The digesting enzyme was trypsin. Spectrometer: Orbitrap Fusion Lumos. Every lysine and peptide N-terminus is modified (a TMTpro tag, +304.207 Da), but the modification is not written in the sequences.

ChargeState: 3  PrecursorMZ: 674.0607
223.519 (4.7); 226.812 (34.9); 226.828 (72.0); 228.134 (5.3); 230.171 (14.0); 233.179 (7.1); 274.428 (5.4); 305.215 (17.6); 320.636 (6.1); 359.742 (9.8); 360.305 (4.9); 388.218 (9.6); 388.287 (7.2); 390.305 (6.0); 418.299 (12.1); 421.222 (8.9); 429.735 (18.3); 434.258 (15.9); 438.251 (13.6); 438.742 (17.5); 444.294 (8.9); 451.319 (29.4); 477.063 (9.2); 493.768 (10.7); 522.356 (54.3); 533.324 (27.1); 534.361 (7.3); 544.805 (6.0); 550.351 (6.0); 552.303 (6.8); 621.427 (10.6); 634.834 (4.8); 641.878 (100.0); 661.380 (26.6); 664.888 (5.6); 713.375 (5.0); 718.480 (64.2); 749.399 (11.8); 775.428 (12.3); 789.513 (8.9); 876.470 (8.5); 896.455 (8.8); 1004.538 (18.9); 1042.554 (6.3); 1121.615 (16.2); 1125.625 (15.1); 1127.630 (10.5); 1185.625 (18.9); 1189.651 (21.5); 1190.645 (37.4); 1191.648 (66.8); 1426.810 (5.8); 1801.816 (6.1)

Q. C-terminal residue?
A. Lysine [K].

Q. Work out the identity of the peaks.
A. y1 at 451.319 | y2 at 522.356 | y3 at 621.427 | y4 at 718.480 | y4^2 at 359.742 | y5 at 789.513 | b1 at 434.258 | b2 at 533.324 | b3 at 661.380 | b4 at 775.428 | b5 at 876.470 | b6 at 1004.538 | tag ion at 305.215

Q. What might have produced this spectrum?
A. EVQNTQVQAPVAK 0.99

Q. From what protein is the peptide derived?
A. FecR protein domain-containing protein (Bd1118, Q6MNW2), residues 452 to 464.

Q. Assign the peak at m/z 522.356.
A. m/z 522.356 is assigned as y2, that is, the last 2 residues (AK), charge 1+.

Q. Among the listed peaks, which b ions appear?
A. b1, b2, b3, b4, b5 and b6.